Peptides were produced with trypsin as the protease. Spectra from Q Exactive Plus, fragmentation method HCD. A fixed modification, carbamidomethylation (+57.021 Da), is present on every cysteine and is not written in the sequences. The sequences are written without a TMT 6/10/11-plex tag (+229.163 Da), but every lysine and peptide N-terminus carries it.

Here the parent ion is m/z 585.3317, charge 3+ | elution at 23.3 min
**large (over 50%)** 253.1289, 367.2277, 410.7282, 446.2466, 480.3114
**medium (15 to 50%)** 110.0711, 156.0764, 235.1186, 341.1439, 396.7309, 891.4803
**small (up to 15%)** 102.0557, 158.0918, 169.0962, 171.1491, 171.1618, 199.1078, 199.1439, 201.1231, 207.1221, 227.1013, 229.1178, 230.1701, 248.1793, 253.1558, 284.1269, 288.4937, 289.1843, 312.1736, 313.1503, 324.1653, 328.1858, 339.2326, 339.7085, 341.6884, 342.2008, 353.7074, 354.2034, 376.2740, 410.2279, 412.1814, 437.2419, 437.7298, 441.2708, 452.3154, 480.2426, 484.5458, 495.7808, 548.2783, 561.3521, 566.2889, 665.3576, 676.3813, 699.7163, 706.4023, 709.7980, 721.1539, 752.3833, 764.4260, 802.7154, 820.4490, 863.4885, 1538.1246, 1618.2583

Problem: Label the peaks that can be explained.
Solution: b2+ (480.3114) | b6++ (446.2466) | y2+ (253.1289) | b5++ (410.7282) | b1+ (367.2277) | y1+ (156.0764) | y2-H2O+ (235.1186) | imm. H (110.0711) | int PEN (341.1439) | b6+ (891.4803) | cleaved tag (230.1701) | int VV-CO (171.1491) | b6-H2O++ (437.2419) | y3+ (324.1653) | int PE (227.1013) | int PENA (412.1814) | y6+ (665.3576) | b4++ (353.7074) | int VV (199.1439) | b4+ (706.4023) | y7+ (764.4260) | b5+ (820.4490) | int VE (229.1178) | a2+ (452.3154) | int VVE (328.1858) | int VEI (342.2008) | y5+ (566.2889) | b3++ (289.1843) | int VE-CO (201.1231) | y5-H2O+ (548.2783) | int VVEI (441.2708) | b7++ (495.7808) | a1+ (339.2326) | y8+ (863.4885) | int AP (169.0962) | int PE-CO (199.1078) | b6-NH3++ (437.7298) | imm. E (102.0557)

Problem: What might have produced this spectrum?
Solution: HIPENAVVVEIAPH (99%)

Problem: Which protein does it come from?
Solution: Fatty acid synthase (FASN, P12276), residues 750 to 763.